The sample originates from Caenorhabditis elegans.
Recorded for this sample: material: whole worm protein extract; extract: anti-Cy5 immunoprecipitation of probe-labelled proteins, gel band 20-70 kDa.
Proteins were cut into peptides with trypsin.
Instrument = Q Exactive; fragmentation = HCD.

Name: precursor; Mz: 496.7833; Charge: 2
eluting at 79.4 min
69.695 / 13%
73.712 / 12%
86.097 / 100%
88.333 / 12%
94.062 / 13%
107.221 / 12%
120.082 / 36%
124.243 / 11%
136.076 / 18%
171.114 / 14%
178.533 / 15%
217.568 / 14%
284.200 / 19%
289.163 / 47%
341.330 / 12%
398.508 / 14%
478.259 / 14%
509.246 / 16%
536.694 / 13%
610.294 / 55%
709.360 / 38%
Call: LGLVTYNGR
Chance of being right: 0.99
PTMs: none; Calculated monoisotopic mass: 991.5451 Da; Precursor mass error: +7.0 ppm; Matched intensity: 52%; Cleavages seen: 4 of 8; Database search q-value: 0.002; Protein match: C-type LECtin (clec-63, O45444); Residues: 105-113; Protein's organism: Caenorhabditis elegans
Peak labels: 86.097 = L/I immonium, 136.076 = Y immonium, 171.114 = b2, 284.200 = b3, 509.246 = y4, 610.294 = y5, 709.360 = y6